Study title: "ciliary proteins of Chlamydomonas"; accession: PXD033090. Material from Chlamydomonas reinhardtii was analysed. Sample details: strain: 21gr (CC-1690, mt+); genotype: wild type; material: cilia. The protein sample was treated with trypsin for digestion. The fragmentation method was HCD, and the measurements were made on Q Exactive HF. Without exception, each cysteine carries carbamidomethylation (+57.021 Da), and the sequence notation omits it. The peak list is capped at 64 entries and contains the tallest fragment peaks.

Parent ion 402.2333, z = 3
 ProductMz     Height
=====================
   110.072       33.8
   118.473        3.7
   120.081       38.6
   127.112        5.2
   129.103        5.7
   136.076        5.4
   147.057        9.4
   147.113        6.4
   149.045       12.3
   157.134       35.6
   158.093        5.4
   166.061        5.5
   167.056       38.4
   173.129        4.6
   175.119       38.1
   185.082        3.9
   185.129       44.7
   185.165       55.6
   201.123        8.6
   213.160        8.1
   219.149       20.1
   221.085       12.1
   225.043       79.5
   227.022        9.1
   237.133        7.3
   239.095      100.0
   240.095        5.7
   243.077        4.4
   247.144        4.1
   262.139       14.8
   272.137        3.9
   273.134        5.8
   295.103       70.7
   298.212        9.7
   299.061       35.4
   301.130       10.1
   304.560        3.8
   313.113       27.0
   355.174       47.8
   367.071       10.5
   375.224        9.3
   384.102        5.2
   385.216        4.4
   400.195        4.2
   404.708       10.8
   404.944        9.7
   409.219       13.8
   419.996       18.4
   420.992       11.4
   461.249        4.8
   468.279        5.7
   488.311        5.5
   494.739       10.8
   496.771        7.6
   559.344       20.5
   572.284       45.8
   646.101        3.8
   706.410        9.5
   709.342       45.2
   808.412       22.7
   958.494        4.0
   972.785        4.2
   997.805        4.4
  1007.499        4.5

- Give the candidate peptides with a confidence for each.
  VLALVHYYAR
P(correct): 0.99

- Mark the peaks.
  imm(H) 110.072; imm(Y) 136.076; y1-NH3 158.093; y1 175.119; a2 185.165; b2 213.160; internal LAL 298.212; y5 2+ 355.174; internal VHY 400.195; y6 2+ 404.708; y3 409.219; y7 2+ 461.249; y8 2+ 496.771; y4 572.284; y5 709.342; y6 808.412

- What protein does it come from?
  Uncharacterized protein (CHLRE_06g268800v5, A0A2K3DN83), residues 5 to 14 (not unique: other genes encoding it, 2).

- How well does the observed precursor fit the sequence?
  Theory gives m/z 402.2328; the error is then +1.4 ppm.